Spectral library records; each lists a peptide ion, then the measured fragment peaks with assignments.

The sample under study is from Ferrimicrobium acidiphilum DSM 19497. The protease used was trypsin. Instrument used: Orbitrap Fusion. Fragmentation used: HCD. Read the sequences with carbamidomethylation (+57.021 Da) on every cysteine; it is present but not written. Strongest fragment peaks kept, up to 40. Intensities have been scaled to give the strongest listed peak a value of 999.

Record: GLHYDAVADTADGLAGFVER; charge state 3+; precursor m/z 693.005
173.384/42, 173.404/56, 175.118/58 <y1>, 270.108/71 <internal-ADT-18>, 286.140/38 <internal-DAV>,
288.118/79 <internal-ADT>, 304.161/50 <y2>, 308.172/40 <b3>, 403.229/74 <y3>, 471.718/50 <b9^2+>,
477.228/39, 513.239/110 <b10-18^2+>, 522.244/121 <b10^2+>, 548.756/75 <b11-18^2+>, 550.299/132 <y4>,
586.263/54 <b5>, 606.273/50 <b12-18^2+>, 607.320/917 <y5>, 615.777/39, 634.782/62 <b13-18^2+>,
643.787/116 <b13^2+>, 657.302/129 <b6>, 678.357/999 <y6>, 728.364/58, 756.368/361 <b7>,
791.430/97, 827.409/218 <b8>, 848.465/375 <y8>, 919.432/44, 942.433/227 <b9>,
945.461/44, 963.491/489 <y9>, 1025.470/84 <b10-18>, 1034.528/116 <y10>, 1043.483/104 <b10>,
1066.491/45, 1114.520/57 <b11>, 1167.543/60, 1229.548/44 <b12>, 1286.567/308 <b13>
Certainty: 99%

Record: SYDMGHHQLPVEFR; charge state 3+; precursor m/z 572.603
169.097/48, 186.087/29, 187.108/91, 215.103/199, 223.108/230 <a2>,
251.103/37 <b2>, 286.140/42, 322.188/41 <y2>, 324.180/33 <y5^2+>, 355.162/34,
366.130/43 <b3>, 400.184/73, 478.689/45 <b8^2+>, 480.257/38, 499.251/35,
516.784/66, 521.233/33, 535.231/44 <b9^2+>, 566.318/119, 609.834/962,
610.824/29, 647.352/219 <y5>, 659.369/440, 666.321/29, 675.842/85 <y11^2+>,
707.877/39, 716.390/443, 724.847/39 <y12-17^2+>, 733.355/310 <y12^2+>, 743.396/84,
751.908/999, 760.435/39 <y6>, 791.905/27, 800.910/139, 809.422/941,
814.904/98, 819.357/28, 876.459/64, 888.494/36 <y7>, 1025.552/49 <y8>
Certainty: 99%

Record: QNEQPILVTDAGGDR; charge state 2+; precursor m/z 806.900
173.405/158, 181.630/39, 355.123/120 <b3-17>, 355.315/60, 372.151/124 <b3>,
475.224/87 <y5>, 482.201/151 <b4-18>, 483.188/59 <b4-17>, 500.210/54 <b4>, 691.307/201 <y7>,
692.301/77, 697.540/50, 790.373/156 <y8>, 797.897/238 <p-18^2+>, 875.906/62,
903.459/159 <y9>, 941.472/94, 1103.935/71, 1113.593/999 <y11>, 1241.663/85 <y12>,
1370.694/75 <y13>
Certainty: 99%